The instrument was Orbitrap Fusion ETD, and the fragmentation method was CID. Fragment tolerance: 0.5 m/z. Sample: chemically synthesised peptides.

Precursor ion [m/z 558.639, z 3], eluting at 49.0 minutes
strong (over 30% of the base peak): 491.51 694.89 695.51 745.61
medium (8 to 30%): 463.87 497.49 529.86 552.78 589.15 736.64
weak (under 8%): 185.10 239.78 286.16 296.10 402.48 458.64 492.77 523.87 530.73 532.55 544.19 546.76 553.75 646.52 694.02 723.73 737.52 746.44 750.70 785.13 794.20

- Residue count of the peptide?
  14 residues.

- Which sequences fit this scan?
  SPTPDLFLLPDRFR
Confidence: 99%
Alternative assignments: none in contention

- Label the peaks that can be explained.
  185.10 (b2), 286.16 (b3), 463.87 (y11³⁺), 491.51 (y12-H2O³⁺), 492.77 (b9²⁺), 497.49 (y12³⁺), 529.86 (y13³⁺), 552.78 (parent-H2O³⁺), 589.15 (y9²⁺), 646.52 (y10²⁺), 694.89 (y11²⁺), 736.64 (y12-H2O²⁺), 745.61 (y12²⁺), 785.13 (y13-H2O²⁺), 794.20 (y13²⁺)

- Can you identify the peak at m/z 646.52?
  m/z 646.52 is assigned as y10²⁺, that is, the last 10 residues (DLFLLPDRFR), charge 2+.

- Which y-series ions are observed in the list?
  y9, y10, y11, y12 and y13.

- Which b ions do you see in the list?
  b2, b3 and b9.